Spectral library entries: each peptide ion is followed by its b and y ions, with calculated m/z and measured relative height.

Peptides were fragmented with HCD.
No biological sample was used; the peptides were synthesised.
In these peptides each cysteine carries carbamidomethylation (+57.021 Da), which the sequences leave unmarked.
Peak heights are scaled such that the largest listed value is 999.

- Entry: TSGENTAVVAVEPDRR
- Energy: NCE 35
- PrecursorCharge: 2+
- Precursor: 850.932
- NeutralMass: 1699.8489
175.1190;665 = y1
189.0870;85 = b2
246.1084;64 = b3
331.2201;999 = y2
375.1510;105 = b4
446.2470;9 = y3
471.2618;46 = y8 2+
489.1940;90 = b5
520.7960;56 = y9 2+
543.2997;267 = y4
556.3146;98 = y10 2+
590.2416;81 = b6
606.8384;99 = y11 2+
661.2787;107 = b7
663.8599;238 = y12 2+
672.3423;58 = y5
728.3812;29 = y13 2+
756.8919;111 = y14 2+
760.3472;88 = b8
771.4108;48 = y6
800.4079;116 = y15 2+
859.4156;46 = b9
930.4527;36 = b10
941.5163;127 = y8
1029.5211;20 = b11
1040.5847;73 = y9
1111.6218;51 = y10
1158.5637;15 = b12
1212.6696;26 = y11
1326.7124;20 = y12
1370.6434;10 = b14
1512.7765;7 = y14
1526.7445;29 = b15

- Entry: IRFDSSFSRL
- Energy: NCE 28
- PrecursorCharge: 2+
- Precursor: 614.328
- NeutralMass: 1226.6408
132.1019;22 = y1
270.1924;35 = b2
375.2350;7 = y3
417.2609;9 = b3
522.3035;10 = y4
532.2878;134 = b4
548.7803;97 = b9 2+
557.7856;999 = y9 2+
609.3355;16 = y5
619.3198;9 = b5
696.3675;157 = y6
706.3519;39 = b6
811.3945;33 = y7
853.4203;42 = b7
940.4523;28 = b8
958.4629;130 = y8

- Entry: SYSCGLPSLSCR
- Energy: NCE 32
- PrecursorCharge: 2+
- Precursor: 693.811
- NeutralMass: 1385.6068
175.1190;24 = y1
251.1026;91 = b2
335.1496;16 = y2
338.1347;29 = b3
360.1789;26 = y6 2+
416.7209;4 = y7 2+
422.1816;57 = y3
498.1653;3 = b4
525.2469;7 = y9 2+
535.2657;21 = y4
555.1868;15 = b5
568.7630;2 = y10 2+
622.2977;44 = y5
668.2708;13 = b6
719.3505;999 = y6
832.4346;52 = y7
889.4560;193 = y8
1049.4867;82 = y9
1136.5187;146 = y10

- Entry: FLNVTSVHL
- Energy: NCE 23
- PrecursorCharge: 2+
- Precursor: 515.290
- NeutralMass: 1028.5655
132.1019;6 = y1
228.1343;14 = y4 2+
261.1598;431 = b2
269.1608;105 = y2
368.2292;20 = y3
375.2027;224 = b3
385.2138;36 = y7 2+
441.7558;48 = y8 2+
449.7427;27 = b8 2+
455.2613;97 = y4
474.2711;84 = b4
556.3090;438 = y5
575.3188;24 = b5
655.3774;200 = y6
662.3508;3 = b6
761.4192;3 = b7
769.4203;999 = y7
882.5043;75 = y8
898.4781;8 = b8